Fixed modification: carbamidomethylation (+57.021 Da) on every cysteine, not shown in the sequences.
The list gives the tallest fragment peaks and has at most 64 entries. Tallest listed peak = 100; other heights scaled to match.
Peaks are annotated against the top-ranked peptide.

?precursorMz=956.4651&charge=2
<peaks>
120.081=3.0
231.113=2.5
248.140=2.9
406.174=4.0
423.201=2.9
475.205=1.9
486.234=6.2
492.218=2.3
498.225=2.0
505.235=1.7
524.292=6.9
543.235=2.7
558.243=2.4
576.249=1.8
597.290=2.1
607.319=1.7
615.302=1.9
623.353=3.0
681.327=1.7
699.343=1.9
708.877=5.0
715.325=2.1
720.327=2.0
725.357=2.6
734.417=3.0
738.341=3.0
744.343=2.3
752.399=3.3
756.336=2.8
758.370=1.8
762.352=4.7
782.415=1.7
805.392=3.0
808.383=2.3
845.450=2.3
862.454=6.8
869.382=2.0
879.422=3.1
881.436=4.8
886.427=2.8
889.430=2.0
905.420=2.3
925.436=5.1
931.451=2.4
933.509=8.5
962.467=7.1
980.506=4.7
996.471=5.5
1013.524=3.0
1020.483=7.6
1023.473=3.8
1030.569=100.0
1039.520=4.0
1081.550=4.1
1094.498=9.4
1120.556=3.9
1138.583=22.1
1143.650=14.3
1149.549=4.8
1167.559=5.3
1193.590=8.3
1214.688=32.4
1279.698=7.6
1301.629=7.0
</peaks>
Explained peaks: y4 (524.29), y5 +V (623.35), y6 +E (752.40), y7 +E (881.44), y8 +V (980.51), y9 +T (1081.55), y10 +G (1138.58), y11 +Y (1301.63), b3 +QFF (423.20), y10-H2O (1120.56), b3-NH3 (406.17), b4-H2O (492.22), b6-H2O (756.34), a2 (248.14), imm F (120.08)
Potential peptides:
* QFFSTYGTVEEVFVMK, 99%
PTMs: none
Elemental formula: C90H130N18O26S
Calculated mass: 1910.9124 Da
Error: +1.7 ppm
Neutral mass: 1910.916 Da
Another precursor seems to contribute: GGGGFGAGPGPGGLQSGQTIALPAQGLIEFR (3+), giving y6 (734.42), b12 (869.38), y8 (933.51), y9 (1030.57), y10 (1143.65), y11 (1214.69)

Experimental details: Organisms in this study: Homo sapiens and Toxoplasma gondii RH. Recorded for this sample: strain: RH AP2XII-1 mAID / AP2XI-2 mAID; material: infected human foreskin fibroblast cells; genotype: AP2XII-1 and AP2XI-2 conditional double knockdown (auxin-inducible degron); treatment: indole-3-acetic acid (AP2 depletion); time: 48 h; medium: DMEM with 10% fetal bovine serum. The peptides result from digestion with trypsin. For these measurements the instrument was Q Exactive HF.